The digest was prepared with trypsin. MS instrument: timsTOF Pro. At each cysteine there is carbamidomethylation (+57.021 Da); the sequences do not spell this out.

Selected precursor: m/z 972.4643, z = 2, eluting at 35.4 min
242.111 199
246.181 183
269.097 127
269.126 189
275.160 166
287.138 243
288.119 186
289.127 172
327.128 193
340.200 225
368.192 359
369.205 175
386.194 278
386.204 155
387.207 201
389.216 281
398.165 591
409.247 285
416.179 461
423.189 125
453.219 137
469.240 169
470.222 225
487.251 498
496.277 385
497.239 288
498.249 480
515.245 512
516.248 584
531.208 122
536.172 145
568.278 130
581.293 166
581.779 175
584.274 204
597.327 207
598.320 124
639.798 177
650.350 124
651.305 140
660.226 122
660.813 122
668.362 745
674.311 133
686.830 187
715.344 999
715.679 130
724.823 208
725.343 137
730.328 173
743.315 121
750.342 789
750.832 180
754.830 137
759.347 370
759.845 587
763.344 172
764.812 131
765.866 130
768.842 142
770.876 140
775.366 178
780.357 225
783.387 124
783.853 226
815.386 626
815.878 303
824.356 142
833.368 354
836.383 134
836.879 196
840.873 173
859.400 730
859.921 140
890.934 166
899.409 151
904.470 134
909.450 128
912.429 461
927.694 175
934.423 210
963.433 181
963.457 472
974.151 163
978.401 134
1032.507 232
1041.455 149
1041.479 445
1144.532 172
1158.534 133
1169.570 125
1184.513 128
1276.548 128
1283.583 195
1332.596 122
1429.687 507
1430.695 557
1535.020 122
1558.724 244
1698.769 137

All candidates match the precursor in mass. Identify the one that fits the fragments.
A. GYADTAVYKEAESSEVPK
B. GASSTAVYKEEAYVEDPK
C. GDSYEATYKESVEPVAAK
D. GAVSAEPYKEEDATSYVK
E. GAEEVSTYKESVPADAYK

D, i.e. GAVSAEPYKEEDATSYVK.

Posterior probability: 99%
Marked peaks:
246.181,y2
409.247,y3
496.277,y4
597.327,y5
668.362,y6
783.387,y7
912.429,y8
1041.479,y9
1169.570,y10
1429.687,y12
715.344,y12(2+)
1558.724,y13
815.386,y14(2+)
386.204,b5
515.245,b6
775.366,b8
1032.507,b10
1276.548,b12
674.311,b13(2+)
724.823,b14(2+)
1698.769,b16
899.409,b17(2+)
650.350,y6-H2O
770.876,y13-H2O(2+)
368.192,b5-H2O
497.239,b6-H2O
1144.532,b11-NH3
759.347,b15-H2O(2+)
759.845,b15-NH3(2+)
840.873,b16-H2O(2+)
487.251,a6
963.457,parent-H2O(2+)
288.119,int. SAE
389.216,int. PYK
423.189,int. ATSY
1430.695,y12 13C